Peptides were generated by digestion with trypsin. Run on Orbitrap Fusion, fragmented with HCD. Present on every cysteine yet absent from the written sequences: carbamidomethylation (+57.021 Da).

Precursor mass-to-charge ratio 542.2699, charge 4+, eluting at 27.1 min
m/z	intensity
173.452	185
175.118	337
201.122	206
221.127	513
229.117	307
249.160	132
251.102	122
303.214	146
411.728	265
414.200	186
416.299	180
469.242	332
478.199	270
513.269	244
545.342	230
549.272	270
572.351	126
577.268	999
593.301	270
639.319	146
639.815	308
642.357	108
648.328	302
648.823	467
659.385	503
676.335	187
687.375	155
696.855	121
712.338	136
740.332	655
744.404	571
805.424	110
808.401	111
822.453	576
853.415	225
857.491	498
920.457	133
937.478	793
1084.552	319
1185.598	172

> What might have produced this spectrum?
#1 KSDM(ox)VYLQTFDYNELKR 99%

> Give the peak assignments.
y1 175.118, y2 303.214, y3 416.299, y4 545.342, y5 659.385, y6 822.453, y6^2 411.728, y7 937.478, y7^2 469.242, y8 1084.552, y9 1185.598, y9^2 593.301, b4 478.199, b5 577.268, b6 740.332, b7 853.415, y5-NH3 642.357, y6-NH3 805.424, y7-NH3 920.457, y10-H2O^2 648.328, y10-NH3^2 648.823, b4-CH4SO 414.200, b5-CH4SO 513.269, b6-CH4SO 676.335, a5 549.272, a6 712.338

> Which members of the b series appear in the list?
b4, b5, b6 and b7.